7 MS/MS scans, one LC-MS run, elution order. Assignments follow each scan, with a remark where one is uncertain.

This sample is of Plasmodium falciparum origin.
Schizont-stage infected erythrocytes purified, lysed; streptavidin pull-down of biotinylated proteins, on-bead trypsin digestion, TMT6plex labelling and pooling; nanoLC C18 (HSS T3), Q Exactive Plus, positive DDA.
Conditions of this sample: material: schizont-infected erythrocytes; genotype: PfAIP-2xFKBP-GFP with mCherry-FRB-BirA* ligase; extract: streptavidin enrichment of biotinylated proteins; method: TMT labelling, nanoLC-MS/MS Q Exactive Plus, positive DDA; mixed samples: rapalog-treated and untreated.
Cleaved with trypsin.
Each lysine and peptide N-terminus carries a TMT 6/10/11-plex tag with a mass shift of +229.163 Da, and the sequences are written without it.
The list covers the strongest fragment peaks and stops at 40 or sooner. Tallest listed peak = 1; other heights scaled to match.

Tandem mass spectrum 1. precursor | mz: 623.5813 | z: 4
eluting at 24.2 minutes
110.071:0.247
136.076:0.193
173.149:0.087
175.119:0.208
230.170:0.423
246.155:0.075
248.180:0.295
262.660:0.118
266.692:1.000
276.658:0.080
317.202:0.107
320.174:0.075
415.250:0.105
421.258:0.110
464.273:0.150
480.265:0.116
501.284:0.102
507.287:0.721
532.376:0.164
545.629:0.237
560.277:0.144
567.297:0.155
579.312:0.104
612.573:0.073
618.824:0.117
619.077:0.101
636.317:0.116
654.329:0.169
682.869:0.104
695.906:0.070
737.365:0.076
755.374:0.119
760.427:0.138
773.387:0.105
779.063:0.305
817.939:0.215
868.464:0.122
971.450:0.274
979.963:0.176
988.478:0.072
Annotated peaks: 266.692 is y_2^2; 507.287 is y_8^3; 230.170 is whole tag; 971.450 is b_7; 545.629 is y_9^3; 817.939 is y_9^2; 175.119 is y_1; 136.076 is Y immonium; 979.963 is b_13^2; 654.329 is b_4; 532.376 is y_2; 567.297 is b_3; 464.273 is y_7^3; 760.427 is y_8^2; 868.464 is y_10^2; 755.374 is b_5; 618.824 is parent-H2O^4; 480.265 is b_2; 636.317 is b_4-H2O; 421.258 is y_6^3; 317.202 is b_1; 579.312 is y_10^3; 619.077 is parent-NH3^4; 737.365 is b_5-H2O; 695.906 is y_7^2
Rank 1: SYSSTTN[Deamidated]EEQEKDKR picked at isotope +1
Match probability: 90%
Runners-up: none found
Protein match: Uncharacterized protein (PF3D7_0822900, Q8IB63)
Protein's organism: Plasmodium falciparum
Observed mass: 2490.296 Da (M+1 peak)
Order taken from the database: Q10-D13

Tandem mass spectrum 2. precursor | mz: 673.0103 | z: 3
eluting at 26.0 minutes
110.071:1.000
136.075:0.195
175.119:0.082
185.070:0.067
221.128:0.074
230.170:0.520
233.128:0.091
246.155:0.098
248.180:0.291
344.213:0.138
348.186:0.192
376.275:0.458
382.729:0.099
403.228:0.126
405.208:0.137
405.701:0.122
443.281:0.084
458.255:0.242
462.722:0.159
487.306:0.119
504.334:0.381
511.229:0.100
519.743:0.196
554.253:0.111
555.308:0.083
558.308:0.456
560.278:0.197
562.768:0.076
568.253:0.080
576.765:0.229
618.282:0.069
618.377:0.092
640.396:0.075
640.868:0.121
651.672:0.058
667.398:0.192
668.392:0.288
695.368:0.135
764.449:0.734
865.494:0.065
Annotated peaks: 110.071 is H immonium; 764.449 is y_4; 230.170 is whole tag; 376.275 is y_1; 558.308 is b_3; 504.334 is y_2; 576.765 is b_8^2; 519.743 is b_7^2; 136.075 is Y immonium; 667.398 is y_3; 348.186 is b_4^2; 462.722 is b_6^2; 344.213 is b_1; 405.208 is b_5^2; 695.368 is b_4; 487.306 is y_2-NH3; 511.229 is b_7-NH3^2; 382.729 is y_4^2; 443.281 is b_2; 568.253 is b_8-NH3^2; 618.282 is b_9-H2O^2; 865.494 is y_5
Rank 1: NVDHNN[Deamidated]NNTPYQK
Match probability: 55%
Runners-up: NVDHN[Deamidated]NNNTPYQK (40%)
Localization is not certain.
Protein match: RNA-binding protein, putative (PF3D7_1110400, Q8IIQ7)
Protein's organism: Plasmodium falciparum
Observed mass: 2016.009 Da

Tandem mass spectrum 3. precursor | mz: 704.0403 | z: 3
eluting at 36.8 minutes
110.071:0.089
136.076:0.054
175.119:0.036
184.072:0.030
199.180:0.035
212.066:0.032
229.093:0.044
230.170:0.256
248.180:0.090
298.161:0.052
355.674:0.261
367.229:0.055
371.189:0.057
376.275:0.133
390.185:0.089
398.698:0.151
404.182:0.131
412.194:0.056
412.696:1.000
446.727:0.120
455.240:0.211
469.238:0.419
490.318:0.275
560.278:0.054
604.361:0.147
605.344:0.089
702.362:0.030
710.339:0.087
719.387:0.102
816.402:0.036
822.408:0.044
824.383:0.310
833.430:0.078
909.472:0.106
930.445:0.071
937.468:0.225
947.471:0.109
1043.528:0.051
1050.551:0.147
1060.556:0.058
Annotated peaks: 412.696 is b_5^2; 469.238 is b_6^2; 824.383 is b_5; 490.318 is y_2; 355.674 is b_4^2; 230.170 is whole tag; 937.468 is b_6; 1050.551 is b_7; 376.275 is y_1; 404.182 is b_5-NH3^2; 947.471 is y_6; 909.472 is a_6; 719.387 is y_4; 110.071 is H immonium; 605.344 is y_3; 710.339 is b_4; 833.430 is y_5; 930.445 is y_6-NH3; 1060.556 is y_7; 367.229 is b_1; 298.161 is b_3^2; 1043.528 is y_7-NH3; 229.093 is int NN; 816.402 is y_5-NH3; 702.362 is y_4-NH3
Rank 1: HNNDNIIINNNN[Deamidated]NK
Match probability: 65%
Runners-up: HNNDNIIINNN[Deamidated]NNK (30%)
Localization is not certain.
Protein match: Eukaryotic translation initiation factor 2-alpha kinase PK4 (PK4, O43948)
Protein's organism: Plasmodium falciparum
Observed mass: 2109.099 Da

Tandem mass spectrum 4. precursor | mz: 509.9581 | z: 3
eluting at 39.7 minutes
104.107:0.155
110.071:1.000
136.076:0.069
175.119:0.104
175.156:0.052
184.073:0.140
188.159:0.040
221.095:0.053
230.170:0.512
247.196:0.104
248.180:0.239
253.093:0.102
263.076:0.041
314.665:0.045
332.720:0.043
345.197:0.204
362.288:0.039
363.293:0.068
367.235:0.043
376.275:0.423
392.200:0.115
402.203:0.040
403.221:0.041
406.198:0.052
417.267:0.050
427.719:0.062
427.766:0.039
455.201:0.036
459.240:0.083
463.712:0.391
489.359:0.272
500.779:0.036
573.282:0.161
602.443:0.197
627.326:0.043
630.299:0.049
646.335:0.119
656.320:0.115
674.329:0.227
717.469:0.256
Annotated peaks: 110.071 is H immonium; 230.170 is whole tag; 376.275 is y_1; 463.712 is b_6^2; 489.359 is y_2; 717.469 is y_4; 674.329 is b_4; 345.197 is b_1; 602.443 is y_3; 573.282 is b_3; 646.335 is a_4; 656.320 is b_4-H2O; 253.093 is int HD; 459.240 is b_2; 406.198 is b_5^2; 427.766 is y_5^2; 455.201 is b_6-NH3^2
Rank 1: N[Deamidated]NNTHDLIK
Match probability: 98%
Runners-up: none found
Protein match: Uncharacterized protein (PF3D7_0514900, Q8I3V9)
Protein's organism: Plasmodium falciparum
Observed mass: 1526.852 Da
Order taken from the database: none

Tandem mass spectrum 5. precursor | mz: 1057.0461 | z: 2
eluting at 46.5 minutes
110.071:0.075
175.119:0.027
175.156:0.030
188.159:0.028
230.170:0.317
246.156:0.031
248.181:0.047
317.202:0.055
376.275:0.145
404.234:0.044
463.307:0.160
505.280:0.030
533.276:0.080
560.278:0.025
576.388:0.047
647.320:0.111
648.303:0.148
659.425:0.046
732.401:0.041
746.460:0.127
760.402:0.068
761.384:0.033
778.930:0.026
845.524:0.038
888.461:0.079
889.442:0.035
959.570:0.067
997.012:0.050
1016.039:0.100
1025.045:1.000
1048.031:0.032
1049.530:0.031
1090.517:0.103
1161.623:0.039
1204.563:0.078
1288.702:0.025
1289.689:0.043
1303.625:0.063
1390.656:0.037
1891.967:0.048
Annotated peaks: 1025.045 is parent-CH4SO^2; 230.170 is whole tag; 463.307 is y_2; 376.275 is y_1; 746.460 is y_5-CH4SO; 647.320 is b_4; 1090.517 is b_8; 533.276 is b_3; 888.461 is b_6; 1204.563 is b_9; 760.402 is b_5; 959.570 is y_7-CH4SO; 1303.625 is b_10; 317.202 is b_1; 576.388 is y_3; 659.425 is y_4-CH4SO; 404.234 is b_2; 1289.689 is y_10-CH4SO; 1161.623 is y_9-CH4SO; 845.524 is y_6-CH4SO; 1390.656 is b_11; 1048.031 is parent-H2O^2; 505.280 is a_3
Rank 1: SSENIQSN[Deamidated]NVSM[Oxidation]ISK
Match probability: 45%
Runners-up: SSEN[Deamidated]IQSNNVSM[Oxidation]ISK (30%); SSENIQ[Deamidated]SNNVSM[Oxidation]ISK (20%)
Localization is not certain.
Protein match: Nucleoside transporter 4 (PF3D7_0103200, Q8I2A8)
Protein's organism: Plasmodium falciparum
Observed mass: 2112.078 Da

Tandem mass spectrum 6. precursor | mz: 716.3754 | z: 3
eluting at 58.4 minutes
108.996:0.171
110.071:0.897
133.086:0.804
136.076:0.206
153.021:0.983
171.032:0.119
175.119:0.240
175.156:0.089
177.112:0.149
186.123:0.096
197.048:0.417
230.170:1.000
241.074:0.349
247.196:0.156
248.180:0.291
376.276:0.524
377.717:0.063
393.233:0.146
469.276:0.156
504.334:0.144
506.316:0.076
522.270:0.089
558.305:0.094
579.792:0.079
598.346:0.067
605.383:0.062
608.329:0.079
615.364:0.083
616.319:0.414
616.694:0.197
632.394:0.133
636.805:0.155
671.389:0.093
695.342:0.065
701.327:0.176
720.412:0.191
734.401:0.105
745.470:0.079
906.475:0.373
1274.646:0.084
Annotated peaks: 230.170 is whole tag; 110.071 is H immonium; 376.276 is y_1; 906.475 is b_6; 136.076 is Y immonium; 720.412 is b_4; 701.327 is b_10^2; 636.805 is b_9^2; 393.233 is b_1; 504.334 is y_2; 632.394 is y_3; 522.270 is b_7^2; 615.364 is y_3-NH3; 745.470 is y_4; 506.316 is b_2; 605.383 is b_3
Rank 1: YLVDADHN[Deamidated]NELQQK picked at isotope +1
Match probability: 65%
Runners-up: YLVDADHNN[Deamidated]ELQQK picked at isotope +1 (25%)
Protein match: Importin-7, putative (PF3D7_0706000, C0H4L1)
Protein's organism: Plasmodium falciparum
Observed mass: 2146.104 Da (M+1 peak)

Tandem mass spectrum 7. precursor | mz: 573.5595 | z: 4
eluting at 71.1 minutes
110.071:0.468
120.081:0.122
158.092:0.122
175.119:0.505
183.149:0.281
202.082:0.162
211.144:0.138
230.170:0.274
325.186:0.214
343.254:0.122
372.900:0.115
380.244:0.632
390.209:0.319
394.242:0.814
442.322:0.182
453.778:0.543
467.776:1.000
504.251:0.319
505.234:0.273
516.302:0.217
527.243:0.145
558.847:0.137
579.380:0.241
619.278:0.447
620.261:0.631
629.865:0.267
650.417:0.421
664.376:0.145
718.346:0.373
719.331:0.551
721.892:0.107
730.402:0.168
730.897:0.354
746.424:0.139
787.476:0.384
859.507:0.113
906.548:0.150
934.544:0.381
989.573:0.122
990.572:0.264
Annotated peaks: 467.776 is b_6^2; 394.242 is b_5^2; 620.261 is y_5; 719.331 is y_6; 175.119 is y_1; 110.071 is H immonium; 650.417 is b_4; 787.476 is b_5; 934.544 is b_6; 390.209 is y_3; 183.149 is int PI-CO; 230.170 is whole tag; 505.234 is y_4; 629.865 is b_9^2; 579.380 is b_3; 516.302 is b_7^2; 325.186 is int PIN; 442.322 is b_2; 730.402 is b_11^2; 202.082 is int NS; 906.548 is a_6; 664.376 is b_10-H2O^2; 211.144 is int PI; 343.254 is b_1; 158.092 is y_1-NH3; 120.081 is F immonium; 721.892 is b_11-NH3^2
Rank 1: LVHAHFPINSNIVDN[Deamidated]NTR
Match probability: 50%
Runners-up: LVHAHFPINSN[Deamidated]IVDNNTR (35%); LVHAHFPINSNIVDNNTR picked at isotope +1 (5%)
Protein match: 60S ribosomal protein L6, putative (PF3D7_1323100, Q8IE85)
Protein's organism: Plasmodium falciparum
Observed mass: 2290.209 Da